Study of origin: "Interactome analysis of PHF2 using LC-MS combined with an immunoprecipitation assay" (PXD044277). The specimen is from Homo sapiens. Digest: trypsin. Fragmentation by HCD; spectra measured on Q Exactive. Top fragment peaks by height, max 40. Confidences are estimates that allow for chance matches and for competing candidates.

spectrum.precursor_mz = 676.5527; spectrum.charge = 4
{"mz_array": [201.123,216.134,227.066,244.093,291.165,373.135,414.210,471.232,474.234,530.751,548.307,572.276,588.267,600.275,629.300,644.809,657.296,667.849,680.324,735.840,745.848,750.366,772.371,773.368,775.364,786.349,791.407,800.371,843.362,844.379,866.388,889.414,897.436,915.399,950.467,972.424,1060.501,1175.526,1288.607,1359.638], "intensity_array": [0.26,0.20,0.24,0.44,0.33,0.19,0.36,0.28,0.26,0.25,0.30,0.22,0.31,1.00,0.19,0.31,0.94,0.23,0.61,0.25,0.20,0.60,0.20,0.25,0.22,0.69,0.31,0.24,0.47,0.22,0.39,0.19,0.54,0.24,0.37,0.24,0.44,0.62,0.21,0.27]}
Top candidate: GRAEGEWE(cam)DQEALDYFSDKESGK
Posterior probability: 35%
Other candidates: GRAEGE(cam)WEDQEALDYFSDKESGK 15%; GRAEGEWEDQE(cam)ALDYFSDKESGK 10%
Positional isomers that this scan does not fully resolve.
Fragment ions (best match): 291.165: y3+, 548.307: y5+, 750.366: y7+, 897.436: y8+, 1060.501: y9+, 530.751: y9++, 1175.526: y10+, 588.267: y10++, 1288.607: y11+, 644.809: y11++, 1359.638: y12+, 680.324: y12++, 866.388: y15++, 414.210: b4+, 471.232: b5+, 600.275: b6+, 786.349: b7+, 972.424: b8+, 735.840: y13-H2O++, 800.371: y14-NH3++, 572.276: a6+, 244.093: DQ internal, 373.135: DQE internal